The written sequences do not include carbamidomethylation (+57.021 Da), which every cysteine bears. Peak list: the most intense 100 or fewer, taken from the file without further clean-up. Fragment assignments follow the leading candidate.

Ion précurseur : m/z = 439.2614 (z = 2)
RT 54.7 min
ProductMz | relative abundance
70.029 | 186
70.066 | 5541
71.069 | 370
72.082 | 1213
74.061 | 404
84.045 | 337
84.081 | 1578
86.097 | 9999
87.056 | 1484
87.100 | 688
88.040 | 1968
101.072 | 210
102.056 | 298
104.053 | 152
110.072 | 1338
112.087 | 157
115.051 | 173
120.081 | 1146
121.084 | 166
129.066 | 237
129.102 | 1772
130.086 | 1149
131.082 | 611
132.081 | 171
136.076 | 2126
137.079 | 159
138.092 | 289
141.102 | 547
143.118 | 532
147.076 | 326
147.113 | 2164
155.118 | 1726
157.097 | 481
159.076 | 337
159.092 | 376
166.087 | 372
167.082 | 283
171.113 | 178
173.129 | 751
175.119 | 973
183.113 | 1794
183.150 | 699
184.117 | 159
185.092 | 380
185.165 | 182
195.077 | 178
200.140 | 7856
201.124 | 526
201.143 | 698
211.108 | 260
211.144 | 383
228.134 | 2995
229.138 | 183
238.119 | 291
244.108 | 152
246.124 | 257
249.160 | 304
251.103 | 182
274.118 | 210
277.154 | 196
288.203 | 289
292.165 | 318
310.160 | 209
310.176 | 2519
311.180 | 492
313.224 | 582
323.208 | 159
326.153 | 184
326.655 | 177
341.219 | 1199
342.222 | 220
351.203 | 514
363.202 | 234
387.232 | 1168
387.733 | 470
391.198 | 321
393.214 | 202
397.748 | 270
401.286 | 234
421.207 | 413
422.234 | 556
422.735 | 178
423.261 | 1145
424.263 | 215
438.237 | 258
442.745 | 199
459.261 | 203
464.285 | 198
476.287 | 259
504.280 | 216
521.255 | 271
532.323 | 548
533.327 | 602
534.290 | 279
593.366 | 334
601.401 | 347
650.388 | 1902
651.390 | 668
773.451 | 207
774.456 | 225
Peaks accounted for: y1 +K 147.113 | y2 +Y 310.176 | y3 +I 423.261 | y5 +GI 593.366 | y6 +G 650.388 | b2 +NL 228.134 | y1-H2O 129.102 | y1-NH3 130.086 | y2-H2O 292.165 | b2-NH3 211.108 | a1 87.056 | a2 200.140 | int GG 115.051 | int LG-CO 143.118 | int LG 171.113 | int IY-CO 249.160 | int IY 277.154 | int LGGI 341.219 | imm(K-NH3) 84.081 | imm(L/I) 86.097 | imm(Y) 136.076 | imm(L/I) iso1 87.100 | imm(Y) iso1 137.079 | a2 iso1 201.143 | b2 iso1 229.138 | y2 iso1 311.180 | int LGGI iso1 342.222 | y3 iso1 424.263 | y6 iso1 651.390
Call: NLGGIIYK
Probability: 0.99
Alternatives: nothing close
Chemical formula: C41H68N10O11 | Calculated monoisotopic mass: 876.5069 Da | Matched intensity: 54% | Cleavages seen: 5 of 7 | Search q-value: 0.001 | Protein's organism: Dicentrarchus labrax | Neutral mass: 876.508 Da

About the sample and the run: Source species: Dicentrarchus labrax. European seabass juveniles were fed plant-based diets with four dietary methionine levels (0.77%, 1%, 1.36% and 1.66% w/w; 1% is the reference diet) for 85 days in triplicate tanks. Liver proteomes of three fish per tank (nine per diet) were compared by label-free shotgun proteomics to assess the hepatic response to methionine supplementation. Sample conditions: material: liver; time: 85 days of feeding. Proteolysis: trypsin. Spectrometer: Q Exactive.